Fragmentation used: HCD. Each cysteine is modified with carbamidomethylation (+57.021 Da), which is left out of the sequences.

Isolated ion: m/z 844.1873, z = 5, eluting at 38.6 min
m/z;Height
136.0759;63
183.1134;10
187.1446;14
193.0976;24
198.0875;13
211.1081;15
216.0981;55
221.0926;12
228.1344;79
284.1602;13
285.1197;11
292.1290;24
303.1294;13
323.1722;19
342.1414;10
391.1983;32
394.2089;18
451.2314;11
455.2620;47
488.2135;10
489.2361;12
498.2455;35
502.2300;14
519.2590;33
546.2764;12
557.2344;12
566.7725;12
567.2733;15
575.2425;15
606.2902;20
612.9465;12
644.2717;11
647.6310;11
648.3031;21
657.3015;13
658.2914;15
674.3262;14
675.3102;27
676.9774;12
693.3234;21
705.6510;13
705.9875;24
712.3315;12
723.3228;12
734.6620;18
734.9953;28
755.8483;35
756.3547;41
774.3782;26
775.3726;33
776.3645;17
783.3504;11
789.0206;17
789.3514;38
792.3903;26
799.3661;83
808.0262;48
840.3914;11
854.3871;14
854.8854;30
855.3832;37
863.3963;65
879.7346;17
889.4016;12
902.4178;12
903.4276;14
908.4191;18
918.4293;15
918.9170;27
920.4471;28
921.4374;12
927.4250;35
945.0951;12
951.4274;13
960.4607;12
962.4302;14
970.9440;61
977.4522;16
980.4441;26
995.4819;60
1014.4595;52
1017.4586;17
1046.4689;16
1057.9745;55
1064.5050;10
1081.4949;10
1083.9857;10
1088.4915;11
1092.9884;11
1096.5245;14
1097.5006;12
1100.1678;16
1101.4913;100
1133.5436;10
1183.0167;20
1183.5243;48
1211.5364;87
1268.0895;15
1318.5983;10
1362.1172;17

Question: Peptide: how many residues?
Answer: It contains 38 residues.

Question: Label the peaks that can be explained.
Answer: y4 (546.2764) | y8 (995.4819) | y8(2+) (498.2455) | y9(2+) (566.7725) | y10(2+) (648.3031) | y11(2+) (712.3315) | y12(2+) (755.8483) | y13(2+) (799.3661) | y14(2+) (863.3963) | y15(2+) (927.4250) | y16(2+) (970.9440) | y16(3+) (647.6310) | y17(2+) (1014.4595) | y18(2+) (1057.9745) | y18(3+) (705.6510) | y19(2+) (1101.4913) | y19(3+) (734.6620) | y20(2+) (1183.0167) | y20(3+) (789.0206) | y21(2+) (1211.5364) | y21(3+) (808.0262) | y22(2+) (1268.0895) | y23(2+) (1318.5983) | y24(2+) (1362.1172) | y24(3+) (908.4191) | b2 (228.1344) | b3 (391.1983) | b4 (519.2590) | b5 (606.2902) | b6 (693.3234) | b7 (792.3903) | b8 (920.4471) | b10 (1064.5050) | y8-H2O(2+) (489.2361) | y14-H2O(2+) (854.3871) | y14-NH3(2+) (854.8854) | y15-H2O(2+) (918.4293) | y15-NH3(2+) (918.9170) | y16-NH3(2+) (962.4302) | y19-NH3(2+) (1092.9884) | b2-NH3 (211.1081) | b4-NH3 (502.2300) | b6-H2O (675.3102) | b7-H2O (774.3782) | b7-NH3 (775.3726) | b8-NH3 (903.4276) | internal GY-CO (193.0976) | internal QS-H2O (198.0875) | internal QS (216.0981) | internal GY (221.0926) | internal QSS-H2O (285.1197) | internal YQ (292.1290) | internal QSS (303.1294) | Y immonium (136.0759) | y9(2+)+i (567.2733) | y18(3+)+i (705.9875) | y19(3+)+i (734.9953) | y12(2+)+i (756.3547) | y20(3+)+i (789.3514) | y14-NH3(2+)+i (855.3832) | y20(2+)+i (1183.5243)

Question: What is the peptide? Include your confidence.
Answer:
1) LNYQSSVQGSSQSQSTLGYSSSSQQSSQYHPSHQAHRY (99%)

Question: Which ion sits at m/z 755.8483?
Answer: The signal at m/z 755.8483 corresponds to y12(2+), namely the last 12 residues (SQYHPSHQAHRY), charge 2+.

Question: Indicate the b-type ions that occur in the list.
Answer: b2, b3, b4, b5, b6, b7, b8 and b10.

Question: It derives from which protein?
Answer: Cyclin-dependent kinase 19 (CDK19, Q9BWU1), residues 465 to 502.

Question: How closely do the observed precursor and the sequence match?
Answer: Theoretical m/z 844.1846; mass error +3.2 ppm.